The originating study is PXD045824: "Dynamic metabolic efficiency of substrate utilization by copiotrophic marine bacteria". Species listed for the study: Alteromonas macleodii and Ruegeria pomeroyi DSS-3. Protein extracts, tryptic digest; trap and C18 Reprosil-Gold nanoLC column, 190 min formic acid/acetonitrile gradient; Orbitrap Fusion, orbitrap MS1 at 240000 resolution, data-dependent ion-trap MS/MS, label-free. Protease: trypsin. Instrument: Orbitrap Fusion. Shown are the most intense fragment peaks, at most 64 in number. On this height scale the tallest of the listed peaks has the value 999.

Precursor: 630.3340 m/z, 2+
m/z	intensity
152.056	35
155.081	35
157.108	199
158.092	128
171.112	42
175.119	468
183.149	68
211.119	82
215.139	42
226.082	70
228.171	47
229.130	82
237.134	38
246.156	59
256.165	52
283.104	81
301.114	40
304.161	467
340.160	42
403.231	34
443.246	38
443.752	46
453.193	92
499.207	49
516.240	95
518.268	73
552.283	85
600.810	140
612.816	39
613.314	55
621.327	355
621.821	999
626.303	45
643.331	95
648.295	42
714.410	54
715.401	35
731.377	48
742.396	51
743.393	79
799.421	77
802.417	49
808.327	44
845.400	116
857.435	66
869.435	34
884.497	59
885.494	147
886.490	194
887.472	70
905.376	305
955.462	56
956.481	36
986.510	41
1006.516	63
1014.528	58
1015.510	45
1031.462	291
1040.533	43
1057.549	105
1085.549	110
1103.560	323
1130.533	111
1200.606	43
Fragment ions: 175.119 y1; 246.156 y2; 518.268 y5; 731.377 y7; 802.417 y8; 1006.516 y10; 1103.560 y11; 552.283 y11²⁺; 643.331 b6; 742.396 b7; 799.421 b8; 1085.549 b11; 157.108 y1-H2O; 158.092 y1-NH3; 229.130 y2-NH3; 237.134 b2-NH3; 626.303 b6-NH3; 714.410 a7; 1057.549 a11; 621.327 prec-H2O²⁺; 621.821 prec-NH3²⁺; 155.081 PG internal
Possible identities:
1. RPGFANVGSQAR (prob. 0.99)
PTMs: none
Calculated monoisotopic mass: 1258.6531 Da
Intensity explained: 50%
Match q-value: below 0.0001
Protein match: Gamma-glutamyl kinase (SPO2035, Q5LRT9)
Organism: Ruegeria pomeroyi
Measured neutral mass: 1258.653 Da
Likely also present: AALTPC[+57.0215]SDEAAR, charge 2, m/z 631.30; its peaks: 256.165 b3; 648.295 y6; 808.327 y7; 905.376 y8